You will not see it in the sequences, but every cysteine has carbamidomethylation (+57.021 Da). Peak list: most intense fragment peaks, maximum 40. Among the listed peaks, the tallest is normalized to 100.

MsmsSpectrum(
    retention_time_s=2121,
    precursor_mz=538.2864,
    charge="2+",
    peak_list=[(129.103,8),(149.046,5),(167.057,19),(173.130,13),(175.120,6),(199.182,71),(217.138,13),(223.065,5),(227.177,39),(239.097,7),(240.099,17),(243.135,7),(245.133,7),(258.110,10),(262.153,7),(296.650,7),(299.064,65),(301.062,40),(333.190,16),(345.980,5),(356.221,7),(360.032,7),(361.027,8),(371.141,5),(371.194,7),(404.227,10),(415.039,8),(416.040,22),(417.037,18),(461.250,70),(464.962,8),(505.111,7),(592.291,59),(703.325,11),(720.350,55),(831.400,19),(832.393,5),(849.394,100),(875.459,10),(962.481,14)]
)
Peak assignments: 175.120 y1 +R, 262.153 y2 +S, 333.190 y3 +A, 404.227 y4 +A, 461.250 y5 +G, 592.291 y6 +M, 296.650 y6++, 720.350 y7 +Q, 849.394 y8 +E, 962.481 y9 +L, 227.177 b2 +LL, 356.221 b3 +E, 703.325 y7-NH3, 199.182 a2, 240.099 internal-EQ-H2O, 243.135 internal-LE, 258.110 internal-EQ, 371.194 internal-LEQ
Call: LLEQMGAASR
Confidence: confident
Modifications: none
Molecular formula: C44H78N14O15S
Theoretical neutral mass: 1074.5492 Da
Organism: Homo sapiens
Stretches of unproven order: none

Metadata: Species of origin: Homo sapiens. Peptide fragmentation: HCD.